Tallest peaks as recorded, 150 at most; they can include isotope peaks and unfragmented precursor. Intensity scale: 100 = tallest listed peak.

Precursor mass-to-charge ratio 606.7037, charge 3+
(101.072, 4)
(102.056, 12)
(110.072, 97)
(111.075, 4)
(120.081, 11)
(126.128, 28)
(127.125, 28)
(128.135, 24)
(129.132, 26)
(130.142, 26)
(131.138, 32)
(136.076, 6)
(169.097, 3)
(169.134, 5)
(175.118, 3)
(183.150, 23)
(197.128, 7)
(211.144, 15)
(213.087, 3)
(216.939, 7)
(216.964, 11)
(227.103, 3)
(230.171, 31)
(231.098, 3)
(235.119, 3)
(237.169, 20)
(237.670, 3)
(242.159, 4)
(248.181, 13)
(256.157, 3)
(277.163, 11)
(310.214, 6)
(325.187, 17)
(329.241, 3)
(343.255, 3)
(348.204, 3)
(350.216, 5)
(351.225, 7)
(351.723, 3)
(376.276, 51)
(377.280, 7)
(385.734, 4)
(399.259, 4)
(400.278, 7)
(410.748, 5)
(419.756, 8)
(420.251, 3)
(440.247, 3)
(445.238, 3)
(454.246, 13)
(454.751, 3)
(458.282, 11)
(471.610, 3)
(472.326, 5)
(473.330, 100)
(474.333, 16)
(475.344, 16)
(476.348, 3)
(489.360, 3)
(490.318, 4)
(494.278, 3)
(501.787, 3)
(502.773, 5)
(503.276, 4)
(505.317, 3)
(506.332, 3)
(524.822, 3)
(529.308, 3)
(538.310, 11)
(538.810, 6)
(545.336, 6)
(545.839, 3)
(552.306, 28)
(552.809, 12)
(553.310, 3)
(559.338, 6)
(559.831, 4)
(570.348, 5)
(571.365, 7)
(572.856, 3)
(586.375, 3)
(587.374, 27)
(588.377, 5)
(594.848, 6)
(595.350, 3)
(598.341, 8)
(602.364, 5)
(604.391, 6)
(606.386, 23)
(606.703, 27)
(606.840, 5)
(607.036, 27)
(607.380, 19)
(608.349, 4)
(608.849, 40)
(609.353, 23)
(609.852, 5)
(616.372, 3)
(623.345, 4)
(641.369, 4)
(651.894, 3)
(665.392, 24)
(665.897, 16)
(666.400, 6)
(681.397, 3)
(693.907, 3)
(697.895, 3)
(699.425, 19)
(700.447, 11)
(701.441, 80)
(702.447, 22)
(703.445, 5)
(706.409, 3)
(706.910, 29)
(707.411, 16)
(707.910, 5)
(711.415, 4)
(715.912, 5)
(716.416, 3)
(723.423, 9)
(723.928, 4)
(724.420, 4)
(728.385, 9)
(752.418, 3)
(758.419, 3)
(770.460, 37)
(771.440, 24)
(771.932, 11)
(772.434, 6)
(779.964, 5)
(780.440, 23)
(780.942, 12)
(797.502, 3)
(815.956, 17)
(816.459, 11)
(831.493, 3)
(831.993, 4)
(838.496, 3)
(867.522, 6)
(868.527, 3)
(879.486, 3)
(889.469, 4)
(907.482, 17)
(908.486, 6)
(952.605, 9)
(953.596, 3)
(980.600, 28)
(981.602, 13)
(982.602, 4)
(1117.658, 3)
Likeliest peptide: [TMT6plex]-LDIQAPLHPEK[TMT6plex]V
P(correct): 0.99
Mods: a TMT 6/10/11-plex tag on the N-terminus and a TMT 6/10/11-plex tag on K11 | Molecular formula: C78[13C]8H142N18[15N]2O22 | Calculated monoisotopic mass: 1817.0817 Da | Matched intensity: 40% | Backbone bonds with an ion: 10 of 11 | Termini: one end was not made by the enzyme
Ions assigned: {"101.072": "immonium Q", "102.056": "immonium E", "110.072": "immonium H", "111.075": "immonium H isotope", "126.128": "reporter", "127.125": "reporter", "128.135": "reporter", "129.132": "reporter", "130.142": "reporter", "131.138": "reporter", "230.171": "tag ion", "343.255": "b1", "348.204": "PLH internal", "351.225": "y4++", "351.723": "y4++ isotope", "410.748": "y5-H2O++", "419.756": "y5++", "458.282": "b2", "475.344": "y2", "476.348": "y2 isotope", "524.822": "y7++", "559.338": "b8++", "571.365": "b3", "586.375": "y3-H2O", "604.391": "y3", "606.703": "precursor+++", "607.036": "precursor+++ isotope", "699.425": "b4", "701.441": "y4", "702.447": "y4 isotope", "703.445": "y4 2nd isotope", "770.460": "b5", "838.496": "y5", "867.522": "b6", "868.527": "b6 isotope", "952.605": "a7", "980.600": "b7", "981.602": "b7 isotope", "982.602": "b7 2nd isotope", "1117.658": "b8"}

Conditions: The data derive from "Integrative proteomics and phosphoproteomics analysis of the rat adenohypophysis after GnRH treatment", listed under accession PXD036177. The sample is from Rattus norvegicus. Recorded for this sample: material: adenohypophysis; multiplexed conditions: negative control and GnRH (gonadorelin) treated. The proteins were cleaved with trypsin. Run on Q Exactive HF, fragmented with HCD.